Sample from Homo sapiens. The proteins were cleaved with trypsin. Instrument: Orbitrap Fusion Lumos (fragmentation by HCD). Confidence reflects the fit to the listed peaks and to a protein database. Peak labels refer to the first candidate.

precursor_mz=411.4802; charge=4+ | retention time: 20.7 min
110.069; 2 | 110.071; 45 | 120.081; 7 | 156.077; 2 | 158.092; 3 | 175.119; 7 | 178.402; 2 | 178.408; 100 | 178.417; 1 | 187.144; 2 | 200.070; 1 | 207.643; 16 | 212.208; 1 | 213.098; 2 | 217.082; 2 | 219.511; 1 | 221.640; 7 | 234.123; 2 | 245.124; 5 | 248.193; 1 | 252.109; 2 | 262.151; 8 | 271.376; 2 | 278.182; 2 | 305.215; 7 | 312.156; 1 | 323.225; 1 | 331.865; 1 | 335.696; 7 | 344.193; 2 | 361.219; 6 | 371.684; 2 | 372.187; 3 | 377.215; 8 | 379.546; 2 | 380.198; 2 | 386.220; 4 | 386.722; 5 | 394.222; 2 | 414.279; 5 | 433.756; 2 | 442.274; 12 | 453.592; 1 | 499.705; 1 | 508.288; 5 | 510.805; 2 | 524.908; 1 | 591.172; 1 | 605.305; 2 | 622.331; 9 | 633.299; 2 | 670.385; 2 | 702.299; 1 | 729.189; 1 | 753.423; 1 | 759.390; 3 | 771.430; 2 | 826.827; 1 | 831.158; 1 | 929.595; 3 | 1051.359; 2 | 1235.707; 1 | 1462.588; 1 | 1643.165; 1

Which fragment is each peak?
y1 = 175.119 | y2 = 262.151 | y3 = 361.219 | y4 = 508.288 | y5 = 622.331 | y6 = 759.390 | y6²⁺ = 380.198 | b1 = 442.274 | b1²⁺ = 221.640 | b2²⁺ = 278.182 | b3 = 670.385 | b3²⁺ = 335.696 | b4 = 771.430 | b4²⁺ = 386.220 | y1-NH3 = 158.092 | y2-NH3 = 245.124 | y3-NH3 = 344.193 | y5-NH3 = 605.305 | y6-NH3²⁺ = 371.684 | b4-H2O = 753.423 | b4-H2O²⁺ = 377.215 | b5-H2O²⁺ = 433.756 | a1 = 414.279 | int. DT = 217.082 | int. HN = 252.109 | immonium H = 110.071 | immonium F = 120.081 | cleaved tag = 305.215

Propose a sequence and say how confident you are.
[TMTpro]-HLDTLHNFVSR
Certainty: confident

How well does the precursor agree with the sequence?
Taking 411.4801 as the calculated m/z, the error equals +0.3 ppm.